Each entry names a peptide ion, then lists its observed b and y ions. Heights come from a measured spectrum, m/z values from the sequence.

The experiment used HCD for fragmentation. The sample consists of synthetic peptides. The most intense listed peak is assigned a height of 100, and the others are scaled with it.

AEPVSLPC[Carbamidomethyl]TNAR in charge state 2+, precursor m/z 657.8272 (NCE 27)
201.0870 8 b2
298.1397 7 b3
359.6687 3 y6^2
484.2402 3 b5
557.7873 100 y10^2
597.3243 5 b6
621.2773 2 y5
718.3301 97 y6
831.4141 14 y7
918.4462 59 y8
1017.5146 7 y9
1114.5674 18 y10

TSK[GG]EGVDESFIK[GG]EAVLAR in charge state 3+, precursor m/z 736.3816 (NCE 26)
175.1190 17 y1
189.0870 11 b2
246.1561 22 y2
359.2401 35 y3
431.2249 28 b3
450.7667 42 y7^2
458.3085 32 y4
480.7171 3 b8^2
507.3087 43 y8^2
524.2331 7 b9^2
529.3456 50 y5
560.2675 21 b4
580.8430 23 y9^2
597.7673 6 b10^2
617.2889 4 b5
624.3589 16 y10^2
654.3093 5 b11^2
658.3882 100 y6
688.8802 11 y11^2
716.3574 21 b6
746.3937 24 y12^2
775.3783 17 b12^2
795.9279 6 y13^2
824.4387 43 y14^2
831.3843 10 b7
839.8996 10 b13^2
875.4182 11 b14^2
888.9600 45 y15^2
900.5261 84 y7
924.9523 8 b15^2
960.4269 9 b8
981.4944 7 b16^2
1010.0289 23 y16^2
1013.6102 30 y8
1017.0129 5 b17^2
1047.4589 14 b9
1160.6786 8 y9
1194.5273 21 b10
1247.7107 5 y10
1307.6113 16 b11

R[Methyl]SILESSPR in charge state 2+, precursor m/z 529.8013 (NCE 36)
175.1190 53 y1
258.1561 7 b2
272.1717 29 y2
307.1870 2 b5^2
359.2037 7 y3
371.2401 9 b3
446.2358 100 y4
484.3242 20 b4
575.2784 27 y5
613.3668 83 b5
688.3624 46 y6
700.3988 29 b6
787.4308 90 b7
801.4465 45 y7
884.4836 3 b8
888.4785 86 y8